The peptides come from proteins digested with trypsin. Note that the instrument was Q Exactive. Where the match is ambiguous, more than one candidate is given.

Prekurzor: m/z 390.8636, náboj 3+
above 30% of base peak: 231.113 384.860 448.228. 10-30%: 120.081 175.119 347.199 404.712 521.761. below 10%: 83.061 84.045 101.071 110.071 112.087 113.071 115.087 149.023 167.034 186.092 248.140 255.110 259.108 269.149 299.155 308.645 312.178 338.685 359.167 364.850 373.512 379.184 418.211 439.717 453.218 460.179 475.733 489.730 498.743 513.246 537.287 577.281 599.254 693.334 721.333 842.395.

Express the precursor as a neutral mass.
1169.569 Da, i.e. (m/z − 1.00728) × 3.

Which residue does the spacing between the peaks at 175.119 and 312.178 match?
Observed difference: 137.059. Matching residue: histidine (H). Residue mass: 137.059.

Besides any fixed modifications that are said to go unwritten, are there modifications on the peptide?
Negative.

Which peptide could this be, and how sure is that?
QFSDRPQHR
Estimated confidence: almost certain, 99%
Also possible: nothing close

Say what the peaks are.
175.119  y1
312.178  y2
537.287  y4
269.149  y4^2
347.199  y5^2
404.712  y6^2
448.228  y7^2
299.155  y7^3
521.761  y8^2
338.685  y5-NH3^2
439.717  y7-NH3^2
513.246  y8-NH3^2
259.108  b2-NH3
460.179  b4-H2O
308.645  b5-H2O^2
489.730  b8-H2O^2
101.071  a1
248.140  a2
384.860  parent-H2O^3
359.167  SDR internal
84.045  imm. Q-NH3
110.071  imm. H
112.087  imm. R-NH3
120.081  imm. F